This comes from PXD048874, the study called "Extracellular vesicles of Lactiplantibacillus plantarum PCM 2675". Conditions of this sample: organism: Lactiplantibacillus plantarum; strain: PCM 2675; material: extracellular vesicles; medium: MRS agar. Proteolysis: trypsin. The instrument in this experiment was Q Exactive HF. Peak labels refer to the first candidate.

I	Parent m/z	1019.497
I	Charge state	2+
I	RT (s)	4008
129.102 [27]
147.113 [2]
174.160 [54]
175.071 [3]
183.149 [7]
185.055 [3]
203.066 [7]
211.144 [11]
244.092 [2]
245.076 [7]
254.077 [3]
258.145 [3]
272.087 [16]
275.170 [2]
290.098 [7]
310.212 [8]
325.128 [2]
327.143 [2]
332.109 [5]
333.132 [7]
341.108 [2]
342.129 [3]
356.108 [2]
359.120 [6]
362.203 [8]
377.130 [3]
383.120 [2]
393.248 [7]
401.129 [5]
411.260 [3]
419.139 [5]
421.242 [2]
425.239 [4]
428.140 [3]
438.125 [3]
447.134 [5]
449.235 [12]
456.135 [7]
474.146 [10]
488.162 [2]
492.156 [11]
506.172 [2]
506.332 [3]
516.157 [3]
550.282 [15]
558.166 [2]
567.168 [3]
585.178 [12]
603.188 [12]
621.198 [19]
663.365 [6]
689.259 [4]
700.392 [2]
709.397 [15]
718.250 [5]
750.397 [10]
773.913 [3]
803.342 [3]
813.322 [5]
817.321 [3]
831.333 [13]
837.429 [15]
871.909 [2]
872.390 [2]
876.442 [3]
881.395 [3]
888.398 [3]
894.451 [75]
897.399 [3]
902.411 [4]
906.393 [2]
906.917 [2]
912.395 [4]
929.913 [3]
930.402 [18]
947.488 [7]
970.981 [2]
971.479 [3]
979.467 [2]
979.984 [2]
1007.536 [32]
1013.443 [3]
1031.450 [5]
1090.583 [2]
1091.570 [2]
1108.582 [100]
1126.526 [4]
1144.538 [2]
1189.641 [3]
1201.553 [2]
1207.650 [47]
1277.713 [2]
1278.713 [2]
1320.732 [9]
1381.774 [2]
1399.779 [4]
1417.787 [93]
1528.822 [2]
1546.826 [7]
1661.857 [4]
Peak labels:
y1 +K: 147.113
y2 +Q: 275.170
y3 +S: 362.203
y4 +S: 449.235
y5 +T: 550.282
y6 +L: 663.365
y7 +S: 750.397
y8 +S: 837.429
y9 +G: 894.451
y10 +L: 1007.536
y11 +T: 1108.582
y12 +V: 1207.650
y13 +I: 1320.732
y14 +P: 1417.787
y14^2: 709.397
y15 +E: 1546.826
y15^2: 773.913
y16 +D: 1661.857
b2 +DS: 203.066
b3 +S: 290.098
b4 +S: 377.130
b5 +D: 492.156
b6 +E: 621.198
b7 +P: 718.250
b8 +I: 831.333
b9 +V: 930.402
b10 +T: 1031.450
b11 +L: 1144.538
b12 +G: 1201.553
y1-H2O: 129.102
y2-NH3: 258.145
y9-H2O: 876.442
y12-H2O: 1189.641
y14-H2O: 1399.779
y14-H2O^2: 700.392
y15-H2O: 1528.822
b2-H2O: 185.055
b3-H2O: 272.087
b4-H2O: 359.120
b5-H2O: 474.146
b6-H2O: 603.188
b8-H2O: 813.322
b9-H2O: 912.395
b10-H2O: 1013.443
b11-H2O: 1126.526
a2: 175.071
a8: 803.342
a9: 902.411
int. PI-CO: 183.149
int. PI: 211.144
int. DE: 245.076
int. PIV: 310.212
int. SDE: 332.109
int. DEP: 342.129
int. PIVT: 411.260
int. SSDE: 419.139
Matches:
  DSSSDEPIVTLGSSLTSSQK (prob. 0.99)
Modified residues: none
Calculated mass: 2036.9750 Da
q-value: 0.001
Residues whose order the peaks leave open: D1-S2